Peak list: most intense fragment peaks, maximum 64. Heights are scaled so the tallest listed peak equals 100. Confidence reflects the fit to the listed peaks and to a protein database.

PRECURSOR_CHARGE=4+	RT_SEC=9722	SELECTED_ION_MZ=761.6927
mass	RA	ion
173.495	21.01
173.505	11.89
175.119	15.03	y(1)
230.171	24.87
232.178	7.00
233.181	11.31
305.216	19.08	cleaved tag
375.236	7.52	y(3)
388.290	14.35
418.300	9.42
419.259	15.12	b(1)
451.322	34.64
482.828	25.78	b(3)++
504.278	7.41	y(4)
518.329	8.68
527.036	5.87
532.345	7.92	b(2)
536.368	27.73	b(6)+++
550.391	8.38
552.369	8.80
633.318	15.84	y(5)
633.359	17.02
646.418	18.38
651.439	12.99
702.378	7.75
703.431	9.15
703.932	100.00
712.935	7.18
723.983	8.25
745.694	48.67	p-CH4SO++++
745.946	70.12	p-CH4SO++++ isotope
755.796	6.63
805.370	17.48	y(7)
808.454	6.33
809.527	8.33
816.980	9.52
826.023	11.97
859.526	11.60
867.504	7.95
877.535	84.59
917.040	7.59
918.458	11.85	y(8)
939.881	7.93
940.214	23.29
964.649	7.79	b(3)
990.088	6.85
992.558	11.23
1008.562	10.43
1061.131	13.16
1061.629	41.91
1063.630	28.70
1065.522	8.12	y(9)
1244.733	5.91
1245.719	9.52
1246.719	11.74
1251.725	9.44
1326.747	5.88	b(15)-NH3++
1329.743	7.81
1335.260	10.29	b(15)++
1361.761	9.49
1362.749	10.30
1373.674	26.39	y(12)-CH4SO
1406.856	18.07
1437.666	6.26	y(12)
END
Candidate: (tmtpro)-NLK(tmtpro)PIK(tmtpro)PM(ox)QFLGDEETVR, 99%
PTMs: a TMTpro tag on the N-terminus, a TMTpro tag on K3, a TMTpro tag on K6 and oxidation on M8; Elemental formula: C118[13C]21H230N28[15N]6O38S; Theoretical neutral mass: 3042.7358 Da; Precursor mass error: +1.9 ppm; Share of listed intensity explained: 33%; Bond coverage: 11 of 17; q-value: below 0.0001; Measured neutral mass: 3042.742 Da
Further peaks fit a co-eluting peptide: (tmtpro)-NVDILK(tmtpro)DPETVK(tmtpro), charge 3, m/z 761.80; its peaks: y(1) (451.32), b(2) (518.33), y(2) (550.39), b(3) (633.36), y(3) (651.44), b(5) (859.53), y(5) (877.54), y(6) (992.56), b(7) (1406.86)

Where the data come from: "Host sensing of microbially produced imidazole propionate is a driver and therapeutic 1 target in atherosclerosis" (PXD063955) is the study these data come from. Sample origin: Mus musculus. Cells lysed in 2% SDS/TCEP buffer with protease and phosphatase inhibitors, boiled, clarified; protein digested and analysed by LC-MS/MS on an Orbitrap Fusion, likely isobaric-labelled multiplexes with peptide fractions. Protein digestion was performed with trypsin. Instrument: Orbitrap Fusion, HCD.